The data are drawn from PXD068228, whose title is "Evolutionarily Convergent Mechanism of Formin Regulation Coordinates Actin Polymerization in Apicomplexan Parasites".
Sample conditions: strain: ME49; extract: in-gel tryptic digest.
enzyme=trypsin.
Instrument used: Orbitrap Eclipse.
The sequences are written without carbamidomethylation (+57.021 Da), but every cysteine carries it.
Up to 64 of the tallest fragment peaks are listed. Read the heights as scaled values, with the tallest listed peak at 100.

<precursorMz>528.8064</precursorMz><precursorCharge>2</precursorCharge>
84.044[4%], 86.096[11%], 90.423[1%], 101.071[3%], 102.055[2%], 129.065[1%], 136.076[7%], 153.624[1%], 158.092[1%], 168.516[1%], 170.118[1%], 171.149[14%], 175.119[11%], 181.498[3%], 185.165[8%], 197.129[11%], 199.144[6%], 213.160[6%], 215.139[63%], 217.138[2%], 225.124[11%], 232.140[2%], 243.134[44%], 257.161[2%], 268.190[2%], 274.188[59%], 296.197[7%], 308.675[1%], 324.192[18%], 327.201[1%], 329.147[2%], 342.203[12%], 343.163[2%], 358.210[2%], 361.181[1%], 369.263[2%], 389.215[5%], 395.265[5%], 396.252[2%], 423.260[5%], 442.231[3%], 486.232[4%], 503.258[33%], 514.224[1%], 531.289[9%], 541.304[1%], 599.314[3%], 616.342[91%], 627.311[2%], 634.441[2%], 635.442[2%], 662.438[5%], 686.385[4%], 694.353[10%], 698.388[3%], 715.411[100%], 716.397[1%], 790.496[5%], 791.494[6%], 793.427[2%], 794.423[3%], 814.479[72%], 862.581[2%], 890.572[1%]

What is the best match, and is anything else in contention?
{"ELVVLNDVR": "high, 99%"}

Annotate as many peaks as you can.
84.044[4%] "immonium E-H2O", 86.096[11%] "immonium L/I", 90.423[1%] "none", 101.071[3%] "none", 102.055[2%] "a1", 129.065[1%] "none", 136.076[7%] "none", 153.624[1%] "none", 158.092[1%] "y1-NH3", 168.516[1%] "none", 170.118[1%] "none", 171.149[14%] "int. VV-CO", 175.119[11%] "y1", 181.498[3%] "none", 185.165[8%] "int. LV-CO", 197.129[11%] "none", 199.144[6%] "int. VV", 213.160[6%] "int. LV", 215.139[63%] "a2", 217.138[2%] "none", 225.124[11%] "b2-H2O", 232.140[2%] "none", 243.134[44%] "b2", 257.161[2%] "y2-NH3", 268.190[2%] "none", 274.188[59%] "y2", 296.197[7%] "none", 308.675[1%] "y5^2", 324.192[18%] "b3-H2O", 327.201[1%] "int. VLN", 329.147[2%] "int. NDV", 342.203[12%] "b3", 343.163[2%] "int. LND", 358.210[2%] "y6^2", 361.181[1%] "none", 369.263[2%] "none", 389.215[5%] "y3", 395.265[5%] "none", 396.252[2%] "none", 423.260[5%] "b4-H2O", 442.231[3%] "int. VLND", 486.232[4%] "y4-NH3", 503.258[33%] "y4", 514.224[1%] "none", 531.289[9%] "none", 541.304[1%] "none", 599.314[3%] "y5-NH3", 616.342[91%] "y5", 627.311[2%] "none", 634.441[2%] "none", 635.442[2%] "none", 662.438[5%] "none", 686.385[4%] "none", 694.353[10%] "none", 698.388[3%] "y6-NH3", 715.411[100%] "y6", 716.397[1%] "none", 790.496[5%] "none", 791.494[6%] "none", 793.427[2%] "none", 794.423[3%] "none", 814.479[72%] "y7", 862.581[2%] "none", 890.572[1%] "none"

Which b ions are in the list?
b2 and b3.

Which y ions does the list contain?
y1, y2, y3, y4, y5, y6 and y7.

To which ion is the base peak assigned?
m/z 715.411 is assigned as y6, that is, the last 6 residues (VLNDVR), charge 1+.